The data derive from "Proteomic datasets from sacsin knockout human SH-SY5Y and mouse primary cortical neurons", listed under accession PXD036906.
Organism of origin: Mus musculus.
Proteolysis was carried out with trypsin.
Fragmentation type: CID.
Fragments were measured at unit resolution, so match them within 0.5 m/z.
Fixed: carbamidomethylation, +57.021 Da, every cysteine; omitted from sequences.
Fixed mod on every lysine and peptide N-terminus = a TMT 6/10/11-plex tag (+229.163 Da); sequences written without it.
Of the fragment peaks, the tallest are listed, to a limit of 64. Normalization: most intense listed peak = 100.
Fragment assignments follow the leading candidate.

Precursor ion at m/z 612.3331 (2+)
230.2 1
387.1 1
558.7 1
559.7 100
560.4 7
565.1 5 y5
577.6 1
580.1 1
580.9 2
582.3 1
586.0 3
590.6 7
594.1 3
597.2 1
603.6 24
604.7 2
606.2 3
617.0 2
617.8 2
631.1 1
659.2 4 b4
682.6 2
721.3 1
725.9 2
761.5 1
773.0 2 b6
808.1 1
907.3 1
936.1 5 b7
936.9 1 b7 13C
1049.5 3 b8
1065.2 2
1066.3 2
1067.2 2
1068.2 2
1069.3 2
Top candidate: SVNEGGYIR 99%
Modifications: only the fixed ones
Precursor mass error: +0.6 ppm
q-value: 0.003
Protein's organism: Mus musculus
Stretches of unproven order: S1-E4